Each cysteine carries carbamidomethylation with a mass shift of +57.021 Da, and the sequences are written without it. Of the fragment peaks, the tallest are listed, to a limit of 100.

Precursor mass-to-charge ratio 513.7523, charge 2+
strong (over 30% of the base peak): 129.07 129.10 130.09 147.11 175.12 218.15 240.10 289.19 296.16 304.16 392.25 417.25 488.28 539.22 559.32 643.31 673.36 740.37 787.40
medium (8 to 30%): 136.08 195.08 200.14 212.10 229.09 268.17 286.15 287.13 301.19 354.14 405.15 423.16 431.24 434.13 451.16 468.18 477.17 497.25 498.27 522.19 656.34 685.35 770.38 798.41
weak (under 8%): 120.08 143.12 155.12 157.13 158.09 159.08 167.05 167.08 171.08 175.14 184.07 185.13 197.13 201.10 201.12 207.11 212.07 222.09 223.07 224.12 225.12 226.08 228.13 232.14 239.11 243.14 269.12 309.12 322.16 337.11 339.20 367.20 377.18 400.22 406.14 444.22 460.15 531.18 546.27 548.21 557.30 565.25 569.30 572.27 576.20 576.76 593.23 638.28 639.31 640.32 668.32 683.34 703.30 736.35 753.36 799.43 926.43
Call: (pyro)-QQNNAALER, probability 99%
PTMs: cyclisation to pyroglutamate on the N-terminus
Formula: C41H67N15O16
Precursor error: +1.0 ppm
Protein match: Chloride intracellular channel protein 5 (CLIC5, Q9NZA1)
Position in protein: 290-298
Organism: Homo sapiens
Order taken from the database: Q1-Q2
Annotation:
- 488.28: y4
- 559.32: y5
- 417.25: y3
- 175.12: y1
- 539.22: b5
- 304.16: y2
- 240.10: b2
- 787.40: y7
- 673.36: y6
- 770.38: y7-NH3
- 451.16: b4-NH3
- 522.19: b5-NH3
- 656.34: y6-NH3
- 212.10: a2
- 468.18: b4
- 354.14: b3
- 229.09: internal NN
- 287.13: y2-NH3
- 286.15: y2-H2O
- 337.11: b3-NH3
- 158.09: y1-NH3
- 400.22: y3-NH3
- 223.07: b2-NH3
- 222.09: b2-H2O
- 157.13: internal AL-CO
- 225.12: internal LE-H2O
- 201.10: internal NN-CO
- 243.14: internal LE
- 593.23: b6-NH3
- 185.13: internal AL

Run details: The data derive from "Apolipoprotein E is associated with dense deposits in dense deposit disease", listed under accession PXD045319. Taxon: Homo sapiens. Proteolysis: trypsin.